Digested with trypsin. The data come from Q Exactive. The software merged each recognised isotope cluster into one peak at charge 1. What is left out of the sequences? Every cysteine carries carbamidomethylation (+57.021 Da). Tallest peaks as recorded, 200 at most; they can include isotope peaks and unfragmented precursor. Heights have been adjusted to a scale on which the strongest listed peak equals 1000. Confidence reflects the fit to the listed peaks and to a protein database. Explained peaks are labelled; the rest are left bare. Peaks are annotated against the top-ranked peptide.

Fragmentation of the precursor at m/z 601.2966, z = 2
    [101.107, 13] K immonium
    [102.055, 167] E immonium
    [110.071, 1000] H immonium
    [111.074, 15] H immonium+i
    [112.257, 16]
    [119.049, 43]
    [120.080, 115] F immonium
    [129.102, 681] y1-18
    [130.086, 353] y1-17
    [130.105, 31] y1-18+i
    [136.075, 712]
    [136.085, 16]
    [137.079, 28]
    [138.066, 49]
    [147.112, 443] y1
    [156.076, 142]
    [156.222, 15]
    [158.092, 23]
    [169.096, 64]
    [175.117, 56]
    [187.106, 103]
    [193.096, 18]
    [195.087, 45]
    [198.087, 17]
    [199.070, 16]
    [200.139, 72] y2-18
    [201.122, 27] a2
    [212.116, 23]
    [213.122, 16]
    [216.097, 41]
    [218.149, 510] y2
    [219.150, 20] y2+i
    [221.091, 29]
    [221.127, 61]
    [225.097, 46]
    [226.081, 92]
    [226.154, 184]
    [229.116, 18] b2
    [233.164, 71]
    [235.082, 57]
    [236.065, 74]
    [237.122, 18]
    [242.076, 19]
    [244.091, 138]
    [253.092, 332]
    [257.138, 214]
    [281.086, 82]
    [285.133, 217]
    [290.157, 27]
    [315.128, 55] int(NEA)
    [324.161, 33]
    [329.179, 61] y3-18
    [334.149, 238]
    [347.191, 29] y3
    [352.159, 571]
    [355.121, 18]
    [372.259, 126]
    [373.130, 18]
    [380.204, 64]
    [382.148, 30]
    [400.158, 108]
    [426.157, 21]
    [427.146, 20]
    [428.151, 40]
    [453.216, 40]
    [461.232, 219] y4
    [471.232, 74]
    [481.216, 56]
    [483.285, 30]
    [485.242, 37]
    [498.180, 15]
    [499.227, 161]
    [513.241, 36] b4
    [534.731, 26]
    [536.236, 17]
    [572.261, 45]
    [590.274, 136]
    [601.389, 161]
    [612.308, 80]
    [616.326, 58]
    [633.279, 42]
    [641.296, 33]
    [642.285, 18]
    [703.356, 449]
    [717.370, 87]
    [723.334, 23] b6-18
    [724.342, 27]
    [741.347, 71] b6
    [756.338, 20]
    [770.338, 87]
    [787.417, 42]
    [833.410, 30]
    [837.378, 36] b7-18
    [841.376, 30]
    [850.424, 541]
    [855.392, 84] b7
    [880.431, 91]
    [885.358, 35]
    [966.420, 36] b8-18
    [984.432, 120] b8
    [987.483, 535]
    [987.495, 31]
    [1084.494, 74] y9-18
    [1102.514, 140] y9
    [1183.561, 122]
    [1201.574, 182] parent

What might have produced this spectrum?
* VQ(deam)HFLDNEAK (confidence 0.99)

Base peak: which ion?
Peak at m/z 110.071, assigned H immonium: the immonium ion of histidine.

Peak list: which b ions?
b2, b4, b6, b7 and b8.

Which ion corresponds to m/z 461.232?
At m/z 461.232 the ion is y4, which denotes the last 4 residues (NEAK), charge 1+.

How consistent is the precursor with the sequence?
Referenced to the computed m/z of 601.2960, the error is +1.0 ppm.